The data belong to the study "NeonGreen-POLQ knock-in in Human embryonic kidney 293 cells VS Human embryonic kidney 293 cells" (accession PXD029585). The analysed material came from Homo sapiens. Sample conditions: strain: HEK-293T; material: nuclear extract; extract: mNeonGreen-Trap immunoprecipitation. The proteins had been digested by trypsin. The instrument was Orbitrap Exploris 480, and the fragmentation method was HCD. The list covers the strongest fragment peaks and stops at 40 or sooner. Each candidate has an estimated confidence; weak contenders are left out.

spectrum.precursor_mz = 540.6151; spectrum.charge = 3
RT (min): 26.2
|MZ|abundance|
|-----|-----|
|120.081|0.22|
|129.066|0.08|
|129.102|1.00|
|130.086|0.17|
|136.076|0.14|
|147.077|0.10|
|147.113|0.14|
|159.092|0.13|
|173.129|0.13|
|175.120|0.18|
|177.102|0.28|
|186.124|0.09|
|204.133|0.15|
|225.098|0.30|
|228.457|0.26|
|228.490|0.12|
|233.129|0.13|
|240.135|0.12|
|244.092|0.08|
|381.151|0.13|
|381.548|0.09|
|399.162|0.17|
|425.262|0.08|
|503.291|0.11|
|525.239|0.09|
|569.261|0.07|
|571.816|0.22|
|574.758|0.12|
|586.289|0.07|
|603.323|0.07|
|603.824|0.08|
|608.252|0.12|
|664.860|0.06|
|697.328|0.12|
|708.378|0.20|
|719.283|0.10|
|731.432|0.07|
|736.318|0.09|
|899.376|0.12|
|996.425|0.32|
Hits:
- GFSWHSHLVTHRR (prob. 0.90)
Modified residues: none
Elemental formula: C73H106N26O17
Precursor mass error: +0.3 ppm
Intensity explained: 22%
Cleavages seen: 5 of 12
Neutral mass: 1618.823 Da
Order not fixed by the main ion series: G1-F2, S6-R12
Explained peaks: imm(F) at 120.081, imm(W) at 159.092, y1 at 175.120, a2 at 177.102, y8(2+) at 503.291, y9(2+) at 571.816, y10(2+) at 664.860, y11(2+) at 708.378